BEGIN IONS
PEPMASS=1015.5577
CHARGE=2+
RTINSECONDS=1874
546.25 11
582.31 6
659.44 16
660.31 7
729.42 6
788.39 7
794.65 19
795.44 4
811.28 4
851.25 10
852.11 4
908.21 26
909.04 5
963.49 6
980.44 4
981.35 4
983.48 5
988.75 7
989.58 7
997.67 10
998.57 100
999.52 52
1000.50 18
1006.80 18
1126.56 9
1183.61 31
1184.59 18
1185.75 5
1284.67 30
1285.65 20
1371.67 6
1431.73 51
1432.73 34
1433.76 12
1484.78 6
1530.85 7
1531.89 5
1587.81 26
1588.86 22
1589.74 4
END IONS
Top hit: SQNIGVFTGKPLELGGSLGR
Reliability: 99%
Other candidates: none
Modified residues: none | Elemental formula: C89H148N26O28 | Calculated mass: 2029.0956 Da | Intensity explained: 85% | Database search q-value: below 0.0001 | Stretches of unproven order: S1-Q2, P11-L12, G15-R20
Marked peaks:
* 998.57 = y10
* 999.52 = y10 isotope
* 1431.73 = y14
* 1432.73 = y14 isotope
* 1183.61 = y12
* 1284.67 = y13
* 1587.81 = y16
* 908.21 = y18^2
* 1588.86 = y16 isotope
* 1285.65 = y13 isotope
* 794.65 = y16^2
* 1184.59 = y12 isotope
* 1006.80 = p-H2O^2
* 659.44 = y7
* 546.25 = y6
* 851.25 = y17^2
* 1126.56 = y11
* 788.39 = y8
* 660.31 = y7 isotope
* 1530.85 = y15
* 729.42 = b7-NH3
* 1371.67 = b13
* 582.31 = b6-NH3
* 1484.78 = b14
* 1531.89 = y15 isotope
* 980.44 = y10-H2O

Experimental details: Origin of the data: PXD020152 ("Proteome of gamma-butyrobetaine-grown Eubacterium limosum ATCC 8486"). This one is from Eubacterium limosum. The sample: strain: ATCC 8486; genome: CP019962.1; material: cells; treatment: gamma-butyrobetaine as growth substrate; dose: 50 mM; medium: defined anaerobic low salt medium. Digestion protease: trypsin. Instrument used: Orbitrap Fusion. Fragment masses are of low resolution, good to about 0.5 m/z.